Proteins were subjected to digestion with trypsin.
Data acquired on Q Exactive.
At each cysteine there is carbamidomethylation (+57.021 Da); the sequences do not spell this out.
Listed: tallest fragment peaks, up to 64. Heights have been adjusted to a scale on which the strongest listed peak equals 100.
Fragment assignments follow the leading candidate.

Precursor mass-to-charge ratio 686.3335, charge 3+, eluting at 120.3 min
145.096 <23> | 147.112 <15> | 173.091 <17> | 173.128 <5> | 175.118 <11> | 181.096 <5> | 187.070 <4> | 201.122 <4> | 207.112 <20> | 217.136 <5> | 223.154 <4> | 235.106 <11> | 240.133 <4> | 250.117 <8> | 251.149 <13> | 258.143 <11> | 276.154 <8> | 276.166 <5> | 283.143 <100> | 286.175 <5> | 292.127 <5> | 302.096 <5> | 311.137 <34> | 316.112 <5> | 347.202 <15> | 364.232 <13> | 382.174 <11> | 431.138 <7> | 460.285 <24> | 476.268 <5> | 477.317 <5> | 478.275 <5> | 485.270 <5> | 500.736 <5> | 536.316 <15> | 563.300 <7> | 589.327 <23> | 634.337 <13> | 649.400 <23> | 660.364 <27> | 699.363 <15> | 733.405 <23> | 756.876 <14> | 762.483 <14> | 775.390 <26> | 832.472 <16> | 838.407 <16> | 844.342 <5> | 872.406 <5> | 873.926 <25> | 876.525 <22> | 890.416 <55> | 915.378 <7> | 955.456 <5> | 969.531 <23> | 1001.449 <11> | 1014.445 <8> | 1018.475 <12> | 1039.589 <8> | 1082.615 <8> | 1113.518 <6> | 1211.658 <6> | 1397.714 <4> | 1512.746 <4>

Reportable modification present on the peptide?
No reportable modification.

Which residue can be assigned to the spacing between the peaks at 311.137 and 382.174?
Measured gap 71.037 versus residue mass 71.037: a match to alanine (A).

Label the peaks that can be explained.
147.11 y(1); 276.15 y(2); 476.27 y(4); 563.30 y(5); 634.34 y(6); 733.41 y(7); 832.47 y(8); 969.53 y(9); 485.27 y(9)^2; 1082.62 y(10); 1211.66 y(11); 1397.71 y(13); 699.36 y(13)^2; 1512.75 y(14); 756.88 y(14)^2; 838.41 y(15)^2; 873.93 y(16)^2; 955.46 y(17)^2; 311.14 b(2); 382.17 b(3); 258.14 y(2)-18; 283.14 a(2); 173.13 internal-SL-28; 187.07 internal-GE; 201.12 internal-SL; 207.11 internal-YA-28; 223.15 internal-LH-28; 235.11 internal-YA; 251.15 internal-LH; 302.10 internal-DGE; 316.11 internal-GEE; 431.14 internal-DGEE

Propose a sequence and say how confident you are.
FYAYDGEELHVVASSLEK
Confidence: 99%
Another precursor seems to contribute: TAIIHLINYQDDAELATR/3 at m/z 686.36, with 173.09 b(2); 175.12 y(1); 276.17 y(2); 286.18 b(3); 347.20 y(3); 460.29 y(4); 536.32 b(5); 589.33 y(5); 649.40 b(6); 660.36 y(6); 762.48 b(7); 775.39 y(7); 876.53 b(8); 890.42 y(8); 1018.48 y(9); 1039.59 b(9)